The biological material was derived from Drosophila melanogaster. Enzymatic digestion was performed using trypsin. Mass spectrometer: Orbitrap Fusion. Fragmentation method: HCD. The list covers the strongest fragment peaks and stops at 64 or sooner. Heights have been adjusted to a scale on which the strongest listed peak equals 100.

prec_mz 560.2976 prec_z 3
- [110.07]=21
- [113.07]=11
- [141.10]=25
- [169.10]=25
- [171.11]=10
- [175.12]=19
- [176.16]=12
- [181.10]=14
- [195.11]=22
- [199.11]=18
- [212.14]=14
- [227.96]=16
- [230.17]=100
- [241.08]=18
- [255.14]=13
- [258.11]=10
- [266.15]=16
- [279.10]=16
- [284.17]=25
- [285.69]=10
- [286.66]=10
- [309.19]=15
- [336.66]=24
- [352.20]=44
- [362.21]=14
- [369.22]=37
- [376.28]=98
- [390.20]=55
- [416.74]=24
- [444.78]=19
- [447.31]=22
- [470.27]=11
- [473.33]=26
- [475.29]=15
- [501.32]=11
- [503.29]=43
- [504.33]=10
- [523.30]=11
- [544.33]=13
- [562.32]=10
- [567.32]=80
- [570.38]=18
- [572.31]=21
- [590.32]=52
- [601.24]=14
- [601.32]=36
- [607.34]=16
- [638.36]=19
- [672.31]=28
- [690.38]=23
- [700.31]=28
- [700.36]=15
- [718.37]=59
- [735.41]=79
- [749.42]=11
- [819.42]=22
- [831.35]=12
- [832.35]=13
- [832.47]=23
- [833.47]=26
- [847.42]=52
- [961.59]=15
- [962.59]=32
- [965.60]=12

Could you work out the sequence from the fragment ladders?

In neutral form, the 3+ precursor at m/z 560.2976 has a mass of 1677.871 Da.

In the y series, reading runs from the C-terminus and begins at water plus a proton (19.018):
y1 175.12: +156.10 = R
y3 369.22: +194.10 = a gap (could be G + H, or P + P, in either order)
y4 470.27: +101.05 = T
y5 567.32: +97.05 = P
y6 638.36: +71.04 = A
y7 735.41: +97.05 = P
y8 832.47: +97.06 = P
Final y -> MH+: 846.41 = unidentified residues

b series, read from the N-terminus, starting from a proton (1.007):
b1 390.20: +389.19 = C(+57.02) with the terminal +229.16
b2 503.29: +113.09 = L/I
b3 590.32: +87.03 = S
b4 718.37: +128.05 = Q
b5 847.42: +129.05 = E

What the steps support is [TMT6plex]-C[Carbamidomethyl]LSQEPPAPT[194.10]R; they leave the rest open. L is written for L/I.

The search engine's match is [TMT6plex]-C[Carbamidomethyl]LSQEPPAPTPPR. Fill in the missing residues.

- PP: calculated 194.106, observed 194.10
Total: 1677.871 Da calculated, 1677.871 Da from the precursor.

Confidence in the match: firm
Fragment annotation: 230.17 -> tag ion; 567.32 -> y5; 735.41 -> y7; 718.37 -> b4; 390.20 -> b1; 847.42 -> b5; 590.32 -> b3; 352.20 -> y3-NH3; 503.29 -> b2; 369.22 -> y3; 284.17 -> y5++; 141.10 -> int PA-CO; 169.10 -> int PA; 416.74 -> y8++; 690.38 -> a4; 832.47 -> y8; 195.11 -> int PP; 819.42 -> a5; 572.31 -> b3-H2O; 638.36 -> y6; 175.12 -> y1; 199.11 -> int PT; 266.15 -> int PPA; 700.36 -> b4-H2O; 475.29 -> a2; 181.10 -> int PT-H2O; 362.21 -> a1; 255.14 -> y2-NH3; 470.27 -> y4; 258.11 -> int QE; 171.11 -> int PT-CO; 562.32 -> a3